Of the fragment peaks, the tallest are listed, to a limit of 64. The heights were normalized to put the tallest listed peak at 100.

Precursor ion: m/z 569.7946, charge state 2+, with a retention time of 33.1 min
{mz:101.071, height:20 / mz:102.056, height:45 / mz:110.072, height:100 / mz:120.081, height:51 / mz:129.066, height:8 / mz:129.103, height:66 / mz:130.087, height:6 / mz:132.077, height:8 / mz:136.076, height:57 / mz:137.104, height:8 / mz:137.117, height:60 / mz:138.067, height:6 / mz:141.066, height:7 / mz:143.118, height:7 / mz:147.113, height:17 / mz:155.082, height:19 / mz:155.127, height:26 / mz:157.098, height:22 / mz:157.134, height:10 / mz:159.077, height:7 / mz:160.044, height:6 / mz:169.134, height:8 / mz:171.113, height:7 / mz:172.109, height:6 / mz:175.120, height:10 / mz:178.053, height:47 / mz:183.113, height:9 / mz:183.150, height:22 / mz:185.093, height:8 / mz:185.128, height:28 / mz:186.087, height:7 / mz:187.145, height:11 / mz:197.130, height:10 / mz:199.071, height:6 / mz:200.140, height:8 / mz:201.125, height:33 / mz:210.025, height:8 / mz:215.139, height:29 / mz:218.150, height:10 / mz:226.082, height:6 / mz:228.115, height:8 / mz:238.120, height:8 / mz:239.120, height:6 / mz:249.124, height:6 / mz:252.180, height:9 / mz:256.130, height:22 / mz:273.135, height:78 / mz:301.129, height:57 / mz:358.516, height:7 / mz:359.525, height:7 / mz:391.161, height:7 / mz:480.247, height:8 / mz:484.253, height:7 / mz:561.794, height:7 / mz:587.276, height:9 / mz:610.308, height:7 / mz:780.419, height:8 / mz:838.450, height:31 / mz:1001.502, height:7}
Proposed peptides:
  HYPVFENPK(+8.01) (confidence 40%)
  something else (confidence 60%)
Fragment annotation:
{mz:101.071, height:20, ann:none / mz:102.056, height:45, ann:immonium E / mz:110.072, height:100, ann:immonium H / mz:120.081, height:51, ann:immonium F / mz:129.066, height:8, ann:none / mz:129.103, height:66, ann:none / mz:130.087, height:6, ann:none / mz:132.077, height:8, ann:none / mz:136.076, height:57, ann:immonium Y / mz:137.104, height:8, ann:none / mz:137.117, height:60, ann:y1-H2O / mz:138.067, height:6, ann:none / mz:141.066, height:7, ann:none / mz:143.118, height:7, ann:none / mz:147.113, height:17, ann:none / mz:155.082, height:19, ann:none / mz:155.127, height:26, ann:y1 / mz:157.098, height:22, ann:none / mz:157.134, height:10, ann:none / mz:159.077, height:7, ann:none / mz:160.044, height:6, ann:none / mz:169.134, height:8, ann:none / mz:171.113, height:7, ann:none / mz:172.109, height:6, ann:none / mz:175.120, height:10, ann:none / mz:178.053, height:47, ann:none / mz:183.113, height:9, ann:none / mz:183.150, height:22, ann:none / mz:185.093, height:8, ann:none / mz:185.128, height:28, ann:none / mz:186.087, height:7, ann:none / mz:187.145, height:11, ann:none / mz:197.130, height:10, ann:none / mz:199.071, height:6, ann:none / mz:200.140, height:8, ann:none / mz:201.125, height:33, ann:none / mz:210.025, height:8, ann:none / mz:215.139, height:29, ann:none / mz:218.150, height:10, ann:none / mz:226.082, height:6, ann:none / mz:228.115, height:8, ann:none / mz:238.120, height:8, ann:none / mz:239.120, height:6, ann:none / mz:249.124, height:6, ann:none / mz:252.180, height:9, ann:y2 / mz:256.130, height:22, ann:none / mz:273.135, height:78, ann:a2 / mz:301.129, height:57, ann:b2 / mz:358.516, height:7, ann:none / mz:359.525, height:7, ann:none / mz:391.161, height:7, ann:internal FEN / mz:480.247, height:8, ann:none / mz:484.253, height:7, ann:none / mz:561.794, height:7, ann:none / mz:587.276, height:9, ann:none / mz:610.308, height:7, ann:none / mz:780.419, height:8, ann:none / mz:838.450, height:31, ann:y7 / mz:1001.502, height:7, ann:y8}

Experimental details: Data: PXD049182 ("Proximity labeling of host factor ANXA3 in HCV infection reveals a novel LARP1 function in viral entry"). Protease for the digest: trypsin. Data were collected with HCD fragmentation on Q Exactive.